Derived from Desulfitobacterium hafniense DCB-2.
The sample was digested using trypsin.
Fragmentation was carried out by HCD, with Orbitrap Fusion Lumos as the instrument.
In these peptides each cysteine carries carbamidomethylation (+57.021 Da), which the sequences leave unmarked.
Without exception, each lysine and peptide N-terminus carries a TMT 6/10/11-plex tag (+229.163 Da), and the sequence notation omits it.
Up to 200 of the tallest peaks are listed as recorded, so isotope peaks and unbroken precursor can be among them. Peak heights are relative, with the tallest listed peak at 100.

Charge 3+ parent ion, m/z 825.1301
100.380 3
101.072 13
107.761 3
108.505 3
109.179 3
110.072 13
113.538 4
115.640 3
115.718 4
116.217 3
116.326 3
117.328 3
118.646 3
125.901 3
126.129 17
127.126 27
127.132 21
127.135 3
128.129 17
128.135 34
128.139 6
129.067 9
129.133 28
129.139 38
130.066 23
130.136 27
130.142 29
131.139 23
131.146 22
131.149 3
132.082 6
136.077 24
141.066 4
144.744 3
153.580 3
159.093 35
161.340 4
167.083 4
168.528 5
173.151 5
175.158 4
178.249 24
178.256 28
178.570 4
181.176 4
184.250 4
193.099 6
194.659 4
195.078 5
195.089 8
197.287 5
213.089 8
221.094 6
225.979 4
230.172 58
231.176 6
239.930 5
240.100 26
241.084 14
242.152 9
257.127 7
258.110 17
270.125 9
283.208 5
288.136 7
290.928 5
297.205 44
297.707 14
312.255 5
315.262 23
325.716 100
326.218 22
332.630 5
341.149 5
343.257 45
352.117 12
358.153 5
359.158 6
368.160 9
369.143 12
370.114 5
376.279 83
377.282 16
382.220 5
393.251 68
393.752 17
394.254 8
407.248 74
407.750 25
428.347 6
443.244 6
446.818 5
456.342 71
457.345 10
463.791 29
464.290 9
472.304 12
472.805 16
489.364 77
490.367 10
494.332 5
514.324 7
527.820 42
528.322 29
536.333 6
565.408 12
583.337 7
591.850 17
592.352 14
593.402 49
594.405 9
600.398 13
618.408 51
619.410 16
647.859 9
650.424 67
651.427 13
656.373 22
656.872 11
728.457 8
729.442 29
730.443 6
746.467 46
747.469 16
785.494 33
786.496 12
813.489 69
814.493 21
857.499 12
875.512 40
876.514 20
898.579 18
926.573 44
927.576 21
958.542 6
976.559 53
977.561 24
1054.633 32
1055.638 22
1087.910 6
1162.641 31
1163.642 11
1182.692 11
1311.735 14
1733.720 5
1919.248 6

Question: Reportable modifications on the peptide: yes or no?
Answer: No, there is none to report.

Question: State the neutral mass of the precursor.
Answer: 2472.368 Da, from (m/z − 1.00728) × 3.

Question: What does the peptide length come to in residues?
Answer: 16 residues.

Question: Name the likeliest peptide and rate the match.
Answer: IIHGYLQQEWTEQELK
Est. probability: 99%

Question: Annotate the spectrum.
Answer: 325.72 is b4^2 | 376.28 is y1 | 489.36 is y2 | 407.25 is b5^2 | 456.34 is b2 | 813.49 is b5 | 650.42 is b4 | 230.17 is tag ion | 976.56 is y6 | 618.41 is y3 | 593.40 is b3 | 746.47 is y4 | 343.26 is b1 | 926.57 is b6 | 297.21 is b3^2 | 527.82 is b7^2 | 875.51 is y5 | 129.14 is reporter ion | 159.09 is Imm-W | 128.14 is reporter ion | 785.49 is a5 | 1054.63 is b7 | 1162.64 is y7 | 463.79 is b6^2 | 130.14 is reporter ion | 528.32 is b7^2 isotope | 729.44 is y4-NH3 | 129.13 is reporter ion | 130.14 is reporter ion | 127.13 is reporter ion | 240.10 is internal QE-H2O | 407.75 is b5^2 isotope | 977.56 is y6 isotope | 136.08 is Imm-Y | 131.14 is reporter ion | 315.26 is a1 | 131.15 is reporter ion | 656.37 is b9^2 | 326.22 is b4^2 isotope | 1055.64 is b7 isotope | 927.58 is b6 isotope | 127.13 is reporter ion | 814.49 is b5 isotope | 876.51 is y5 isotope | 898.58 is a6 | 128.13 is reporter ion | 126.13 is reporter ion | 258.11 is internal QE | 591.85 is b8^2 | 747.47 is y4 isotope | 619.41 is y3 isotope | 377.28 is y1 isotope | 592.35 is b8^2 isotope | 297.71 is b3^2 isotope | 1311.74 is b9 | 110.07 is Imm-H | 101.07 is Imm-Q | 600.40 is y3-H2O | 651.43 is b4 isotope | 857.50 is y5-H2O | 786.50 is a5 isotope | 565.41 is a3 | 1163.64 is y7 isotope | 1182.69 is b8 | 656.87 is b9^2 isotope | 490.37 is y2 isotope | 457.35 is b2 isotope | 594.41 is b3 isotope | 464.29 is b6^2 isotope | 647.86 is b9-NH3^2 | 242.15 is internal LQ | 270.13 is internal WT-H2O | 728.46 is y4-H2O | 195.09 is internal HG | 257.13 is internal QQ | 288.14 is internal WT | 583.34 is b8-NH3^2 | 128.14 is reporter ion | 730.44 is y4-NH3 isotope | 359.16 is internal TEQ | 958.54 is y6-H2O | 193.10 is internal GY-CO | 428.35 is a2 | 231.18 is tag ion isotope | 221.09 is internal GY | 341.15 is internal TEQ-H2O | 358.15 is internal HGY | 131.15 is reporter ion | 127.14 is reporter ion

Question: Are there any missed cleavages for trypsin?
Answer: No missed cleavages.

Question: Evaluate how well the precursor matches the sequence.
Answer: The deviation from the calculated m/z of 825.1212 is +10.8 ppm.

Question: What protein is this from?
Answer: Precorrin-8X methylmutase CbiC/CobH (Dhaf_1303, B8G241), residues 18 to 33.

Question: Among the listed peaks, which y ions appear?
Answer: y1, y2, y3, y4, y5, y6 and y7.